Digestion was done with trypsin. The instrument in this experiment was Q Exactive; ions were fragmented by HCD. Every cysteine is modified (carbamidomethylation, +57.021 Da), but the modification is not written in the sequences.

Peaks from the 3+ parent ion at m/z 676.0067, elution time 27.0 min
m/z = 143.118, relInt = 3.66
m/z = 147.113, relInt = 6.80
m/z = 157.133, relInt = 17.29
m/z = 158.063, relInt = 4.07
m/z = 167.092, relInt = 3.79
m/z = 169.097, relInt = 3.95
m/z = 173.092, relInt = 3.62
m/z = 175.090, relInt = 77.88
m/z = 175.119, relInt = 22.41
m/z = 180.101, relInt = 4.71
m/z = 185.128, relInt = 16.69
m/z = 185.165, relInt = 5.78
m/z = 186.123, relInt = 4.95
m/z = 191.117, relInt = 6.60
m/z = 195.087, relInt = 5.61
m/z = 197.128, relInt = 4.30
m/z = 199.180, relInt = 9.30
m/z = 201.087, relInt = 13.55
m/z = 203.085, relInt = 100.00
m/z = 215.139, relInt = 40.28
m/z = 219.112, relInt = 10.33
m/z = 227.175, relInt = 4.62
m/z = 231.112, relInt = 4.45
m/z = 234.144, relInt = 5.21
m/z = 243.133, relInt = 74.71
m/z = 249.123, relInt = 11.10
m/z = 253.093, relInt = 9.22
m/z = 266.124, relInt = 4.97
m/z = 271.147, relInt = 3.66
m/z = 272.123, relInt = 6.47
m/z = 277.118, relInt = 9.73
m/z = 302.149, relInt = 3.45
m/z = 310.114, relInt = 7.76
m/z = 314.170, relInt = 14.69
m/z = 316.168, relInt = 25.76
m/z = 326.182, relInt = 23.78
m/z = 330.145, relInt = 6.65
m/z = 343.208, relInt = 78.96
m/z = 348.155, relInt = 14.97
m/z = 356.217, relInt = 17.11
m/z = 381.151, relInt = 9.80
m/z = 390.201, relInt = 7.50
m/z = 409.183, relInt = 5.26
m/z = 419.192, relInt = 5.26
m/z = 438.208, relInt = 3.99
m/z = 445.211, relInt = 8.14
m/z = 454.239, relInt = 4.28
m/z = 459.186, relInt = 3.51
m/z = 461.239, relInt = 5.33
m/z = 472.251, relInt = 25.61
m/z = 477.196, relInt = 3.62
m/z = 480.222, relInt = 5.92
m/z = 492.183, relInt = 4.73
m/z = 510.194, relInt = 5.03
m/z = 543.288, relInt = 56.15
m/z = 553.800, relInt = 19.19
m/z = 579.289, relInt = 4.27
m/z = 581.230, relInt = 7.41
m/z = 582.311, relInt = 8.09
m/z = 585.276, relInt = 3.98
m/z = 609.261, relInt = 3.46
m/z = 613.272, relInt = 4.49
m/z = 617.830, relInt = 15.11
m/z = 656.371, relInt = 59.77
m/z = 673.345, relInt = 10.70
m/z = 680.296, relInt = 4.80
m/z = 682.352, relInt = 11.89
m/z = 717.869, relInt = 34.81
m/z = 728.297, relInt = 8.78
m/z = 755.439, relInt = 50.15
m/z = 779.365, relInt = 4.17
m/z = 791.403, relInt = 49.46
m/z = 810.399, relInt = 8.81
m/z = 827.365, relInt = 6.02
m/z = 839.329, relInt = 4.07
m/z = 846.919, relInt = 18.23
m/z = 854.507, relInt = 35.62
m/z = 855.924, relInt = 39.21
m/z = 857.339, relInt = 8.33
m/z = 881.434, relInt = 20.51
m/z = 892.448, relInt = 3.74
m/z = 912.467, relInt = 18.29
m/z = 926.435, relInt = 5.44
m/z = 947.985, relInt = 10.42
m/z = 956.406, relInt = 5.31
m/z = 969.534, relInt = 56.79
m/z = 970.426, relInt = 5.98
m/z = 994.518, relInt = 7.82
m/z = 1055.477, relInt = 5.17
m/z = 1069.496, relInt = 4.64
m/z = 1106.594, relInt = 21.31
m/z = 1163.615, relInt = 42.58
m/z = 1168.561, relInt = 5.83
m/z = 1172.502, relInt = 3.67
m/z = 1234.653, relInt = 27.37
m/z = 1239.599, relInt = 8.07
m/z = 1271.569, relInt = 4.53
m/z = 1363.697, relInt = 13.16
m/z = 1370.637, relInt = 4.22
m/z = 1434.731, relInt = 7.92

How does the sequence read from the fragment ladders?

Precursor (3+) at m/z 676.0067: neutral mass 2024.998 Da.

Stepping through the y ions from the C-terminus, beginning from water plus a proton (19.018):
y1 175.119: +156.101 = R
y3 343.208: +168.089 = a gap that may be A + P (this step gives no order)
y4 472.251: +129.043 = E
y5 543.288: +71.037 = A
y6 656.371: +113.083 = L/I
y7 755.439: +99.068 = V
y8 854.507: +99.068 = V
y9 969.534: +115.027 = D
y10 1106.594: +137.060 = H
y11 1163.615: +57.021 = G
y12 1234.653: +71.038 = A
y13 1363.697: +129.044 = E
y14 1434.731: +71.034 = A
Subtracting the last y ion from MH+: 591.27 = an unassigned stretch

The b series is read from the N-terminus and starts from a proton (1.007):
b2 203.085: +202.078 = a gap that may be A + M, or D + S, or T + T (this step gives no order)
b3 316.168: +113.083 = L/I
b4 445.211: +129.043 = E
b 1172.502: +727.291 = an unassigned stretch
b 1271.569: +99.067 = V
b 1370.637: +99.068 = V

Given the precursor mass, the b ion at 445.211 and the y ion at 1434.731 break bonds that are 147.07 apart: F

So far the sequence reads [gap 202.078]LEFAEAGHDVVLAE[gap 168.089]R, with masses in place of the unread parts. Leu and Ile weigh the same, so both are written L.

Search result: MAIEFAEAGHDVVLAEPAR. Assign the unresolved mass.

- MA: calculated 202.078, observed 202.078
- PA: calculated 168.090, observed 168.089
Whole peptide: calculated 2024.999 Da, measured 2024.998.

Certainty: very high
Fragment ions:
157.133 → AI-CO internal
167.092 → GH-CO internal
169.097 → PA internal
173.092 → AE-CO internal
175.090 → a2
175.119 → y1
185.128 → AI internal
191.117 → FA-CO internal
195.087 → GH internal
201.087 → AE internal
203.085 → b2
215.139 → IE-CO internal
219.112 → FA internal
243.133 → IE internal
249.123 → EF-CO internal
253.093 → HD internal
266.124 → AGH internal
272.123 → AEA internal
277.118 → EF internal
310.114 → GHD internal
314.170 → AIE internal
316.168 → b3
326.182 → y3-NH3
330.145 → EFA-H2O internal
343.208 → y3
348.155 → EFA internal
381.151 → AGHD internal
390.201 → IEF internal
409.183 → GHDV internal
419.192 → FAEA internal
445.211 → b4
454.239 → y4-H2O
461.239 → AIEF internal
472.251 → y4
477.196 → EFAE internal
543.288 → y5
553.800 → y10^2
582.311 → y11^2
617.830 → y12^2
656.371 → y6
673.345 → y13-H2O^2
682.352 → y13^2
717.869 → y14^2
755.439 → y7
791.403 → y15^2
846.919 → y16-H2O^2
854.507 → y8
855.924 → y16^2
912.467 → y17^2
947.985 → y18^2
969.534 → y9
1106.594 → y10
1163.615 → y11
1172.502 → b11
1234.653 → y12
1271.569 → b12
1363.697 → y13
1370.637 → b13
1434.731 → y14